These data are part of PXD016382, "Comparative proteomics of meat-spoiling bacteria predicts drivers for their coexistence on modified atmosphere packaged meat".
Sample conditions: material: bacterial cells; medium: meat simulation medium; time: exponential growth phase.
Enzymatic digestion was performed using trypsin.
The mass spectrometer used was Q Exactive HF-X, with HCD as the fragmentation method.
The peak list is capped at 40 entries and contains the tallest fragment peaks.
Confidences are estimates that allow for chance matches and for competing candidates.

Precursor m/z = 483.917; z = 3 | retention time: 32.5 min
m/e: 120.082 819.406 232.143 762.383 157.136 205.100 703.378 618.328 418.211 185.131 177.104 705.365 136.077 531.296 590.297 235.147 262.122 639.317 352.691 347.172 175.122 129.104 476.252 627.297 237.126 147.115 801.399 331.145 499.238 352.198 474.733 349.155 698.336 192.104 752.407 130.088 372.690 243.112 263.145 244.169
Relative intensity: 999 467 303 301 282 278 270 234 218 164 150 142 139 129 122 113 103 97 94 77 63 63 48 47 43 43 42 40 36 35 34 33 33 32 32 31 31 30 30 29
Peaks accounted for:
* 129.104 = y1-H2O
* 130.088 = y1-NH3
* 136.077 = imm(Y)
* 147.115 = y1
* 352.198 = b3
* 476.252 = y9 2+
* 499.238 = b4
* 627.297 = b5
* 639.317 = y6
* 698.336 = b6
* 752.407 = y7
Best hit: THLM[Oxidation]QAIGNAYSK
Est. probability: 90%
Alternative assignments: none
Modified residues: oxidation on M4